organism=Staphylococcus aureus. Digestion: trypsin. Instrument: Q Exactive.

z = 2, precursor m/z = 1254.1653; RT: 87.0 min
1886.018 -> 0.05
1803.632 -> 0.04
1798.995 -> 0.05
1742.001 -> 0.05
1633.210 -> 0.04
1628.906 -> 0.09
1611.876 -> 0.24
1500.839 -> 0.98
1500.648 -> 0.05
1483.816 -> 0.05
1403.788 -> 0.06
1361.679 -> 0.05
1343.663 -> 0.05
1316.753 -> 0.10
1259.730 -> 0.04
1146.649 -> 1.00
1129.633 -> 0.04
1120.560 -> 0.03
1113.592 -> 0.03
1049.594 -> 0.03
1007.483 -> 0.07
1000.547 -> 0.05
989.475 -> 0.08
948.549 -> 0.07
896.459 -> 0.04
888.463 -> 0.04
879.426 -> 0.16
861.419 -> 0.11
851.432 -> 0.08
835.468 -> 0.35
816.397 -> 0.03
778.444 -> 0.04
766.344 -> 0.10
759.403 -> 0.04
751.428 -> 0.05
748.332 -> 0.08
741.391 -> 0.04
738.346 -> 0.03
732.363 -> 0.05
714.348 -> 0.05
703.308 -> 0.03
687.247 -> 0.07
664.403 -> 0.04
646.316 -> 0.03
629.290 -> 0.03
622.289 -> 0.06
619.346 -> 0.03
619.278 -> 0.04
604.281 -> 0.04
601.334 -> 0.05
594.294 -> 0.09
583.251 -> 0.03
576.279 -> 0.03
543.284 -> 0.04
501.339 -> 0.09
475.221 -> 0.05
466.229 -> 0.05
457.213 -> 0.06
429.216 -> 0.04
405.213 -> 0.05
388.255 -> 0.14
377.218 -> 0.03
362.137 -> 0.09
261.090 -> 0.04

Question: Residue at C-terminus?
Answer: Lysine, i.e. K.

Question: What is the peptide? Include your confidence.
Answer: METLFSGIQPSGIPTIGNYIGALK, 99%

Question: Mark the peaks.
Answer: 388.255 [y(4)]; 501.339 [y(5)]; 664.403 [y(6)]; 778.444 [y(7)]; 835.468 [y(8)]; 948.549 [y(9)]; 1049.594 [y(10)]; 1146.649 [y(11)]; 1259.730 [y(12)]; 1316.753 [y(13)]; 1403.788 [y(14)]; 1500.839 [y(15)]; 1628.906 [y(16)]; 1798.995 [y(18)]; 1886.018 [y(19)]; 261.090 [b(2)]; 362.137 [b(3)]; 475.221 [b(4)]; 622.289 [b(5)]; 766.344 [b(7)]; 879.426 [b(8)]; 1007.483 [b(9)]; 1361.679 [b(13)]; 1129.633 [y(11)-17]; 1483.816 [y(15)-17]; 1611.876 [y(16)-17]; 457.213 [b(4)-18]; 604.281 [b(5)-18]; 748.332 [b(7)-18]; 861.419 [b(8)-18]; 989.475 [b(9)-18]; 1343.663 [b(13)-18]; 594.294 [a(5)]; 738.346 [a(7)]; 851.432 [a(8)]; 405.213 [int LFSG]; 646.316 [int PTIGNY]

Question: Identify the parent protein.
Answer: Tryptophan--tRNA ligase (trpS, P67592), residues 1 to 24.